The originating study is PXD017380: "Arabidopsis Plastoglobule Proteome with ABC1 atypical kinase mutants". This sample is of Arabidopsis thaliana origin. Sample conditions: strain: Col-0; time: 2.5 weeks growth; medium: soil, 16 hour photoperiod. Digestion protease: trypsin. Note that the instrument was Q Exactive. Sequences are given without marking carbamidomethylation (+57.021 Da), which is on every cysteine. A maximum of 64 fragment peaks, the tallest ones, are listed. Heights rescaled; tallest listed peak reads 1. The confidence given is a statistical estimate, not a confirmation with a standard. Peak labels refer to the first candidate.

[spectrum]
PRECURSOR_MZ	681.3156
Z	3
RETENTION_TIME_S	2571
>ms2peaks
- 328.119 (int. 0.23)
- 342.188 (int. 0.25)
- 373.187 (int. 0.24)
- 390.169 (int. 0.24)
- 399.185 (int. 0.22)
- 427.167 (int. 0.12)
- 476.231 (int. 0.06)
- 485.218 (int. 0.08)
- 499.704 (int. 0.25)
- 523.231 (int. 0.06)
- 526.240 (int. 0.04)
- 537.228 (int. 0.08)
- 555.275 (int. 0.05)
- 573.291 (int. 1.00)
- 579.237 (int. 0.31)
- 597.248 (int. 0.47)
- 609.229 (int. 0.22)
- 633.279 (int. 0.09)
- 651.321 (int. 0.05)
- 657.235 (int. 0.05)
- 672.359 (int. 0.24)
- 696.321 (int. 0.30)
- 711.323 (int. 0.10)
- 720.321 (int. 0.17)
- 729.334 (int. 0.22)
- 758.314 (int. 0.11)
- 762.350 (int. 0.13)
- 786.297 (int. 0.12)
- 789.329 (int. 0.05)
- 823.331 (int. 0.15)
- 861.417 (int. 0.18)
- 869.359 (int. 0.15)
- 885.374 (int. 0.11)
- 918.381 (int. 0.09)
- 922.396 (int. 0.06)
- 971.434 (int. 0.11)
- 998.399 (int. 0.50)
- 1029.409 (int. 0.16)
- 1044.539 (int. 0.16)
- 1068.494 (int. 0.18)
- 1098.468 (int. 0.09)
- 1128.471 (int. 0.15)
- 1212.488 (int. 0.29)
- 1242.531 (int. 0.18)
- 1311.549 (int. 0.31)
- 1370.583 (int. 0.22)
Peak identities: y5 (573.29), y6 +V (672.36), y9 +PFQ (1044.54), y12++ +PYE[Cation:Al] (729.33), b8 (998.40), b10 +PF (1242.53), b11 +Q (1370.58), y5-H2O (555.28), y12-H2O++ (720.32), int PFQ (373.19)
Putative peptide: NNLGWPYEPFQVPDDVK and an aluminium ion in place of three protons (+23.958 Da), position not fixed by the fragments
Estimated confidence: 40%
Not ruled out: something else [60%]
Observed mass: 2040.925 Da